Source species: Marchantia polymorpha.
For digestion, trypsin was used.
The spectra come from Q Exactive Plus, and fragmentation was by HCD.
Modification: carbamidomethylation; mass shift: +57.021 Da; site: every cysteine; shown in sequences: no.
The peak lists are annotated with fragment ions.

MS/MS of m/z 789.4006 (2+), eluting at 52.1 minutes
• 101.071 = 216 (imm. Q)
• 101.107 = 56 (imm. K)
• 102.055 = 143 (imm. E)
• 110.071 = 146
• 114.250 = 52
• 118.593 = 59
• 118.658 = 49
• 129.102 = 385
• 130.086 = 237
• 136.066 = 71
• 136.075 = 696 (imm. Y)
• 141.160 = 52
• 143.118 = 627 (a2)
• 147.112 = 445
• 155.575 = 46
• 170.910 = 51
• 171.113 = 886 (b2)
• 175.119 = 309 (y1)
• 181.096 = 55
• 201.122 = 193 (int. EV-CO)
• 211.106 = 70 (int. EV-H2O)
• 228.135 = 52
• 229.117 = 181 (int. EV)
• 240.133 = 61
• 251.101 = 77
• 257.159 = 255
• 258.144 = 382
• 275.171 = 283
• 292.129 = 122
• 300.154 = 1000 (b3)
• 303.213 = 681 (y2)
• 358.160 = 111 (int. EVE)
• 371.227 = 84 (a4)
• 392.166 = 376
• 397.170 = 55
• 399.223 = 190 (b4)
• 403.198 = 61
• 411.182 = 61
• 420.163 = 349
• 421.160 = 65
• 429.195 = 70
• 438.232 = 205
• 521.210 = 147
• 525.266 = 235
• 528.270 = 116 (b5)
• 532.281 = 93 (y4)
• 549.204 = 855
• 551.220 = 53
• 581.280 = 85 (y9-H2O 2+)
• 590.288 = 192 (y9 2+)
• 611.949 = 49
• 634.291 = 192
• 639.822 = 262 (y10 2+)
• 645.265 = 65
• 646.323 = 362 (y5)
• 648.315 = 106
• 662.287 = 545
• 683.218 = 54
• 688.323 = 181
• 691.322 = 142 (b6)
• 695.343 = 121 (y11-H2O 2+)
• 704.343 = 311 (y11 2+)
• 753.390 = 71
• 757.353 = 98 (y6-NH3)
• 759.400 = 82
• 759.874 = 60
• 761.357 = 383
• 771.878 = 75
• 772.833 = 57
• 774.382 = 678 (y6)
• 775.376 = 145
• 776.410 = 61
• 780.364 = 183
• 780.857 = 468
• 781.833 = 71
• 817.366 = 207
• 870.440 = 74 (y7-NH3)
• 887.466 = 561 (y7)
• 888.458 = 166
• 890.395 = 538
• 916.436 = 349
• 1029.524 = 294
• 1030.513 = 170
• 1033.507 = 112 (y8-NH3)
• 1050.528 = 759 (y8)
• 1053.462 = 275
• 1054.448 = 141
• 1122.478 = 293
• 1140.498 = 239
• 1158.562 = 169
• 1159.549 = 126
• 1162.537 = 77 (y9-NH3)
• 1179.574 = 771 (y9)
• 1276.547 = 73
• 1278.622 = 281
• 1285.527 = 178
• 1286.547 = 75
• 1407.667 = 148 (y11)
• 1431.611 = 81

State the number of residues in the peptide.
Residue count: 13.

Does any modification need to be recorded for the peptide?
No, none.

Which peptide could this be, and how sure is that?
{"GIEVEYLQNNDKR": "confident"}

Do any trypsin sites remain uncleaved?
1, on the C-terminal side of K12.